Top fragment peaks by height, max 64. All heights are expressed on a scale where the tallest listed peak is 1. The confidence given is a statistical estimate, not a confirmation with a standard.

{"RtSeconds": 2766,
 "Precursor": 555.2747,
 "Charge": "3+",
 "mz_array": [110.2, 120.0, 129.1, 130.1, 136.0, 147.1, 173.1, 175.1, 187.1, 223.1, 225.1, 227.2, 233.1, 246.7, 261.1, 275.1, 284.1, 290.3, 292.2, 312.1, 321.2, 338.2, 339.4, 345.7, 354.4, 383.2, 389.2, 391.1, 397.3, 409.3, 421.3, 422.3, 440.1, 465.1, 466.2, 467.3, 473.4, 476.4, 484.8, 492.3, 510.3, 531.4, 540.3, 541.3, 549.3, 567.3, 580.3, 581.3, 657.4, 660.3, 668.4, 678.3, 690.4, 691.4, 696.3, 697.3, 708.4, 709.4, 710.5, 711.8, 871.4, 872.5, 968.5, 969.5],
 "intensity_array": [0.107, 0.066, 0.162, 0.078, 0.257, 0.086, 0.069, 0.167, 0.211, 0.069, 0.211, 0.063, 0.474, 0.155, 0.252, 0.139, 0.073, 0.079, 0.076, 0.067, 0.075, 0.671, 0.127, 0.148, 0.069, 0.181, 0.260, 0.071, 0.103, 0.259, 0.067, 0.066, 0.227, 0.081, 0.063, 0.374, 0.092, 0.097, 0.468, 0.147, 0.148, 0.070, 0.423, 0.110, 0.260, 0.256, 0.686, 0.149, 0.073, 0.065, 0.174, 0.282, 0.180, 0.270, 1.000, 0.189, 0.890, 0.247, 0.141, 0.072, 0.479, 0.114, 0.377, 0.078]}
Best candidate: HSLATGEPYQIEYR
Confidence in the match: 99%
Elemental formula: C74H110N20O24 | Mass error: +1.3 ppm | Bond coverage: 10 of 13 | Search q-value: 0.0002 | Residues the ladder does not order: H1-S2, L3-A4, E12-Y13
Fragment matches:
175.1	y1
467.3	y3
580.3	y4
708.4	y5
871.4	y6
968.5	y7
484.8	y7²⁺
225.1	b2
409.3	b4
510.3	b5
567.3	b6
284.1	b6²⁺
696.3	b7
397.3	b8²⁺
690.4	y5-H2O
691.4	y5-NH3
540.3	y8-H2O²⁺
391.1	b4-H2O
492.3	b5-H2O
678.3	b7-H2O
338.2	y2 or b3
136.0	immonium Y
581.3	y4 13C
697.3	b7 13C
709.4	y5 13C
872.5	y6 13C
969.5	y7 13C

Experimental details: Species in the dataset: Rhizobium sp. Leaf68 and Sphingomonas sp. Leaf257. Digestion of the proteins employed trypsin. Tandem mass spectra were obtained on Orbitrap Fusion by means of HCD fragmentation. Low-resolution MS/MS; allow 0.5 m/z on fragment masses.